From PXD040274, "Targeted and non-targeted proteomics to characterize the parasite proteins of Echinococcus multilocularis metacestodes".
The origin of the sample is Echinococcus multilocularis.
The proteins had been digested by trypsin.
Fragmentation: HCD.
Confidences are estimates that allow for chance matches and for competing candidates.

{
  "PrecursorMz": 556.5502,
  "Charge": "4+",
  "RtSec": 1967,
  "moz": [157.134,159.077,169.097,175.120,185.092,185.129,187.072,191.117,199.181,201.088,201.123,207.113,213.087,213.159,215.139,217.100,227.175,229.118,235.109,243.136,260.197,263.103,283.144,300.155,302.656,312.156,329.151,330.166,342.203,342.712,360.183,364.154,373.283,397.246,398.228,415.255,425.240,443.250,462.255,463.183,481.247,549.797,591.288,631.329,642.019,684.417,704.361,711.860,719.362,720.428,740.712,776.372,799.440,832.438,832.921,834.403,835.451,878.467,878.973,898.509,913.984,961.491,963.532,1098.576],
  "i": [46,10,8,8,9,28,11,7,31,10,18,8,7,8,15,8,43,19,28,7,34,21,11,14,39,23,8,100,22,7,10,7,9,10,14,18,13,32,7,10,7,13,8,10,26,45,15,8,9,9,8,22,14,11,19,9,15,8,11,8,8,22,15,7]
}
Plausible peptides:
1. IADPAHREQLEKDAFEILK - 99%
Modified residues: none
Formula: C99H159N27O31
Bond coverage: 9 of 18
Organism: Echinococcus multilocularis
Ion assignments: 157.134 (a2); 260.197 (y2); 185.129 (b2); 642.019 (y16+++); 835.451 (y7); 963.532 (y8); 300.155 (b3); 878.973 (y14++ isotope); 373.283 (y3); 720.428 (y6); 878.467 (y14++); 913.984 (y15++)